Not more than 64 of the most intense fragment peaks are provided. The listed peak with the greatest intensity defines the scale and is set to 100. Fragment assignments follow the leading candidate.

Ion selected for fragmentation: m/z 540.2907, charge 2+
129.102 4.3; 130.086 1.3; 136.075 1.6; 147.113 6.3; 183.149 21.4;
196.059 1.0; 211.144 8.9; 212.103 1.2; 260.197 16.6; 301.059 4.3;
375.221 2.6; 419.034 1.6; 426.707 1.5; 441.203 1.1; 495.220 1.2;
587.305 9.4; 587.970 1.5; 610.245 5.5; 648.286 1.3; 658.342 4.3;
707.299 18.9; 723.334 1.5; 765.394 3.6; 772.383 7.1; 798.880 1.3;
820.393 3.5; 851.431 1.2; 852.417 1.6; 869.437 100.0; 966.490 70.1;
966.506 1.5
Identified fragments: y1 147.113; y2 260.197; y3 375.221; y5 587.305; y6 658.342; y7 772.383; y8 869.437; y9 966.490; b2 211.144; y1-H2O 129.102; y1-NH3 130.086; y8-H2O 851.431; y8-NH3 852.417; y8-NH3²⁺ 426.707; a2 183.149; int(PN) 212.103; int(PNAPD) 495.220; int(PNAPDD) 610.245
Best hit: LPPNAPDDLK - 99%
Modifications: none; Theoretical neutral mass: 1078.5659 Da; Precursor error: +0.9 ppm; Intensity explained: 86%; Bonds covered: 8 of 9; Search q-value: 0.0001; Neutral mass: 1078.567 Da

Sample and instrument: The study covers Spodoptera frugiperda and Trichoplusia ni. enzyme=trypsin. Fragment peaks have been charge-reduced to 1+ wherever their charge could be determined.